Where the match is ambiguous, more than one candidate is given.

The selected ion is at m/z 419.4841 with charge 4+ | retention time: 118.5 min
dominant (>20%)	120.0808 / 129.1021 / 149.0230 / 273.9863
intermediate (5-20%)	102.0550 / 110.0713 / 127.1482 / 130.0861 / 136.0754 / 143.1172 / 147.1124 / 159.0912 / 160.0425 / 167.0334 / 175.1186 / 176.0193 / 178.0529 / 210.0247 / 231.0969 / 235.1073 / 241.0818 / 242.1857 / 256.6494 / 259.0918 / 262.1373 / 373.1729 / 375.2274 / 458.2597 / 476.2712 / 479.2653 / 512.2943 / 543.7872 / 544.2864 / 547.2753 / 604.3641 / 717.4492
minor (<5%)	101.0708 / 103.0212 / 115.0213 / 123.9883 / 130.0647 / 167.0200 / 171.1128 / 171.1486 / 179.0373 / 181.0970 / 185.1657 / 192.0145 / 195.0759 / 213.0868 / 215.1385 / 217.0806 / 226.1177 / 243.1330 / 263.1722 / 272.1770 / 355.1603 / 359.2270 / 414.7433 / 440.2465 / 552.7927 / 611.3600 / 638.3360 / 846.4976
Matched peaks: y1 +K at 147.11; y2 +D at 262.14; y3 +L at 375.23; y4 +T at 476.27; y5 +K at 604.36; y6 +L at 717.45; y6²⁺ at 359.23; y7 +E at 846.50; y9²⁺ +EE at 552.79; b2 +LK at 242.19; b4 +SE at 458.26; y1-H2O at 129.10; y1-NH3 at 130.09; y7-H2O²⁺ at 414.74; y8-H2O²⁺ at 479.27; y9-H2O²⁺ at 543.79; b4-H2O at 440.25; imm. E at 102.06; y9-H2O²⁺ 13C at 544.29
Top hit: LKSEIEEELKTLDK
Confidence: high, 99%
Alternatives: none
Mods: none | Calculated monoisotopic mass: 1673.9087 Da | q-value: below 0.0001 | From protein: Bcl-2-like protein 13 (Bcl2l13, P59017) | Protein's organism: Mus musculus | Residues the ladder does not order: L1-K2, S3-E4

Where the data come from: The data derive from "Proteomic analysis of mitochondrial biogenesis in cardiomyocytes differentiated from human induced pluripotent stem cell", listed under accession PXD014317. The study's record names Homo sapiens and Mus musculus. Experimental condition: material: heart; time: adult (90 days); extract: mitochondria-enriched protein extract. Proteolytic enzyme: trypsin. What were the spectra measured on? Q Exactive.